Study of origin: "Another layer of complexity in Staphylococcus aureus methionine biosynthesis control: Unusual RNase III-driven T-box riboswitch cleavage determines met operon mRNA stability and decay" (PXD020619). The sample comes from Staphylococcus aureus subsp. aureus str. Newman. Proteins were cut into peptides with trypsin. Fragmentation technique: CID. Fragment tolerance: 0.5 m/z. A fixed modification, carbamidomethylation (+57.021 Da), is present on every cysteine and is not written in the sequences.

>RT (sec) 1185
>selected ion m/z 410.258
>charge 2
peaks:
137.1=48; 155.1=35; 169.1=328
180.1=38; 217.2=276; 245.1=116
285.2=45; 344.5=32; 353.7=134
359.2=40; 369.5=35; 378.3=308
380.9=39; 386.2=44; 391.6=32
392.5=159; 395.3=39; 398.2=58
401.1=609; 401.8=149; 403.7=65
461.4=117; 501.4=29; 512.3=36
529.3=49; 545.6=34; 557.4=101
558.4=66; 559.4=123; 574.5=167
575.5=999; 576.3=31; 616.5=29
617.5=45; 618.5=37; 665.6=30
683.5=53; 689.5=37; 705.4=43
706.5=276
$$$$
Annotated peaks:
- y1 +K[+8.0142], 155.1
- y4 +GLK[+8.0142], 461.4
- y5 +N, 575.5
- y6 +M, 706.5
- y6++, 353.7
- b2 +LM, 245.1
- b3 +N, 359.2
- b5 +GL, 529.3
- b6 +K[+8.0142], 665.6
- y5-H2O, 557.4
- y6-NH3, 689.5
- b4-H2O, 398.2
- b5-NH3, 512.3
- a2, 217.2
- a5, 501.4
- prec-H2O++, 401.1
- y5 iso1, 576.3
Shortlist:
1. LMNGLK[+8.0142]K[+8.0142] [secure, 99%]
Share of listed intensity explained: 60%
Source protein: Large ribosomal subunit protein bL20 (rplT, A6QHL2)
Residues: 79-85
Protein's organism: Staphylococcus aureus
Observed mass: 818.501 Da
Order not shown by the fragments: G4-L5